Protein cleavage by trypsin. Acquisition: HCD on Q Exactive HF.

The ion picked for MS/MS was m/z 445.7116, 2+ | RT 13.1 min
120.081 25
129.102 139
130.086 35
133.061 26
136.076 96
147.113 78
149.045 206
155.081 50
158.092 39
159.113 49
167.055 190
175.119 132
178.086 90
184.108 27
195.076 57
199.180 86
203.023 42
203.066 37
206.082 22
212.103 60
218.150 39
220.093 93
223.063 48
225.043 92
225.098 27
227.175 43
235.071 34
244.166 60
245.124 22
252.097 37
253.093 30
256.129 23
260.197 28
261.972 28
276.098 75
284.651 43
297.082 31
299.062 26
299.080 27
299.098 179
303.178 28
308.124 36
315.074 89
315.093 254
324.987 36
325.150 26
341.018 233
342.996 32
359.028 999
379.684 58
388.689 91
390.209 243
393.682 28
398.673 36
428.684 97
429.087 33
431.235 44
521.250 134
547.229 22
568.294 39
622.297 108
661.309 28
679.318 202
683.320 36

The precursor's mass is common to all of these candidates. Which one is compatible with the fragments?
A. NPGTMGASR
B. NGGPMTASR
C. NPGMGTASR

It's A: NPGTMGASR.

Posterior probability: 99%
Annotation: 158.09 (y1-NH3); 175.12 (y1); 184.11 (a2); 195.08 (b2-NH3); 212.10 (b2); 245.12 (y2-NH3); 252.10 (b3-NH3); 256.13 (int. PGT); 379.68 (y8-H2O(2+)); 388.69 (y8(2+)); 390.21 (y4); 521.25 (y5); 622.30 (y6); 661.31 (y7-H2O); 679.32 (y7)